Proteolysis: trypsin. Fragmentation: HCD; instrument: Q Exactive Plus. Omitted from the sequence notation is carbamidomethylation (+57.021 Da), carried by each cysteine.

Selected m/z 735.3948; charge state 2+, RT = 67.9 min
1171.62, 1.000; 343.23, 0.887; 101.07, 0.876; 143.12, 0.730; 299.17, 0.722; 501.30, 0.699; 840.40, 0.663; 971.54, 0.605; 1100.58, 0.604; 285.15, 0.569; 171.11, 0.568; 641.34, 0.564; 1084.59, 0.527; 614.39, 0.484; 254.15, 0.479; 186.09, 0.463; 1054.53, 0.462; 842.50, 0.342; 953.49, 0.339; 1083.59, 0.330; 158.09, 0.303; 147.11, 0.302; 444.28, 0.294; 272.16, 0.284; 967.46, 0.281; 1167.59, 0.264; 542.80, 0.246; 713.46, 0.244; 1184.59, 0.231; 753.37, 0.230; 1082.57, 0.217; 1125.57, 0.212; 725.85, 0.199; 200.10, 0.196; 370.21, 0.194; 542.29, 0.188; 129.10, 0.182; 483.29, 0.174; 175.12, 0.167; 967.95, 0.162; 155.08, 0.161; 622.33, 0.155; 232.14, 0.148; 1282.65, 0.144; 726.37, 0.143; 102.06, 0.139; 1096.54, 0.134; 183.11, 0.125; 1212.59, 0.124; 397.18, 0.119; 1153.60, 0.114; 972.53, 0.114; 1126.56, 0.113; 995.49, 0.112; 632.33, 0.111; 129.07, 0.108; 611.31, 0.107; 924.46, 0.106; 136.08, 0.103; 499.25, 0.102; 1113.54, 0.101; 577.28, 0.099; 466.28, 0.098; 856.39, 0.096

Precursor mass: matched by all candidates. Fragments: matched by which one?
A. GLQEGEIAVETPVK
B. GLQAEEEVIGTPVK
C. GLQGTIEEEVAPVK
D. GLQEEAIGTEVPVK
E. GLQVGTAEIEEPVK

It is B, GLQAEEEVIGTPVK. A count of matched b and y ions gives 6 for A, 14 for B, 5 for C, 6 for D and 5 for E.

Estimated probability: 0.99
Assigned peaks: y1 at 147.11 | y3 at 343.23 | y4 at 444.28 | y5 at 501.30 | y6 at 614.39 | y7 at 713.46 | y8 at 842.50 | y9 at 971.54 | y10 at 1100.58 | y11 at 1171.62 | b2 at 171.11 | b3 at 299.17 | b4 at 370.21 | b5 at 499.25 | y1-H2O at 129.10 | y5-H2O at 483.29 | y10-H2O at 1082.57 | y11-H2O at 1153.60 | y12-NH3 at 1282.65 | y12-H2O++ at 641.34 | a2 at 143.12 | IGT-H2O internal at 254.15 | IGT internal at 272.16 | Q immonium at 101.07 | E immonium at 102.06
Likely co-fragmented peptide: AGAGSATLSMAYAAAR (2+), giving b2 at 129.07 | y1 at 175.12 | b3 at 200.10 | y6 at 622.33 | y7 at 753.37 | y8 at 840.40 | y9 at 953.49 | y10 at 1054.53 | y11 at 1125.57